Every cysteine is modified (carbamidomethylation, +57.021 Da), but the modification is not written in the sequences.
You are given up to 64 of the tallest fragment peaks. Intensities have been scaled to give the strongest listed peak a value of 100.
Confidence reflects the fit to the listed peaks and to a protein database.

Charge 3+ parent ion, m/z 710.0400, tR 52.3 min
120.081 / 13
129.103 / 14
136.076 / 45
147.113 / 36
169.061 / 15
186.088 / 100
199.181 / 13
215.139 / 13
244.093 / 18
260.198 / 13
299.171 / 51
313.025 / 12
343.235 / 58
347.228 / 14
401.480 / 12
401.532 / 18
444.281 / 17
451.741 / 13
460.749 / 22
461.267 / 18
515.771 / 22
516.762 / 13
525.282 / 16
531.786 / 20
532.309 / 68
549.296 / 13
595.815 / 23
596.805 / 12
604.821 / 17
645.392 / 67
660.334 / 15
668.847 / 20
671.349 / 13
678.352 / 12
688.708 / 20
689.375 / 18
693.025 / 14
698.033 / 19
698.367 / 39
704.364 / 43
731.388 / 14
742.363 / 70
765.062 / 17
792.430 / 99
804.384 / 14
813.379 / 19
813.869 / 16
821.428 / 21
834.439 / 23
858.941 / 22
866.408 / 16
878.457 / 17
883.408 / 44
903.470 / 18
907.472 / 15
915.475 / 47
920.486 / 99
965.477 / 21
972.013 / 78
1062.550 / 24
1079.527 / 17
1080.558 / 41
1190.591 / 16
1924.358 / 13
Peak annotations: y1-H2O 129.10, y1 147.11, b2-NH3 169.06, b2 186.09, internal LT 215.14, y2 260.20, b3 299.17, y3 347.23, y8-H2O++ 451.74, y8++ 460.75, y4 461.27, y9-H2O++ 515.77, b10-H2O++ 531.79, y5 532.31, b11-H2O++ 595.82, b11++ 604.82, y6 645.39, b12-NH3++ 660.33, b12++ 668.85, parent-CH4SO+++ 688.71, parent-NH3+++ 704.36, b13++ 742.36, y7 792.43, b15++ 834.44, y15++ 858.94, b8 878.46, y8-NH3 903.47, y16++ 915.48, y8 920.49, y17++ 972.01, b10-H2O 1062.55, b10 1080.56
Sequences that fit:
1. GQLLTHLDTTQQM(ox)IANSLK (high)
Chemical formula: C90H154N26O31S; Calculated mass: 2127.0994 Da; Mass error: -0.6 ppm; Matched intensity: 65%; Protein match: Dynactin subunit 2 (DCTN2, Q13561); Protein positions: 347-365; Precursor neutral mass: 2127.098 Da; Order taken from the database: G1-Q2, T5-D8

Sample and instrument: Sample: Homo sapiens. Fragmentation = HCD.